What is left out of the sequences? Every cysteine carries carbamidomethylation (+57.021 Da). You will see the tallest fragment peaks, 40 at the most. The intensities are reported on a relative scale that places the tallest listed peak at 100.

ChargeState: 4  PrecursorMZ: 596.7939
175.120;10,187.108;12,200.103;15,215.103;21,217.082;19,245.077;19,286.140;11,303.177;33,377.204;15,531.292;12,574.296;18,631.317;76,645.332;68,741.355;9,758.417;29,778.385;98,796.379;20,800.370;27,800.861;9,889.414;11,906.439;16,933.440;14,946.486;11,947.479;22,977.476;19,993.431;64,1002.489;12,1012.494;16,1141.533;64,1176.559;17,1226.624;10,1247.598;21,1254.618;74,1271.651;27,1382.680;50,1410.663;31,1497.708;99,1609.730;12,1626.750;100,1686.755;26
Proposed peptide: RQAQQERDELQDEINNQAAK
Chance of being right: 0.90
PTMs: none
Precursor mass error: -0.5 ppm
Matched intensity: 48%
Source protein: Myosin-9 isoform X1 (myh9b, A0AC58J082)
Residues: 1700-1719
Peak annotations:
531.292: y5
645.332: y6
758.417: y7
1002.489: y9
1012.494: b8
1141.533: b9
1254.618: b10
1382.680: b11
1497.708: b12
1626.750: b13
1609.730: b13-NH3
1226.624: a10
200.103: int QA
217.082: int DE-CO
245.077: int DE

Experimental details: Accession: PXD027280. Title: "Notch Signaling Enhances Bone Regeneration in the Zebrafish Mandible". Species sampled: Danio rerio. The study asks how Notch signaling affects bone regeneration after mandibular injury in zebrafish, using pharmacological Notch inhibition and conditional transgenic Notch stimulation. Proteomics of the regenerating mandible tissue was used to examine how Notch shapes the metabolic landscape of the callus. Recorded for this sample: material: regenerating mandible tissue. The enzyme used for digestion was trypsin. The instrument was Q Exactive HF. Where isotope peaks gave a fragment's charge, it was converted to its singly charged m/z.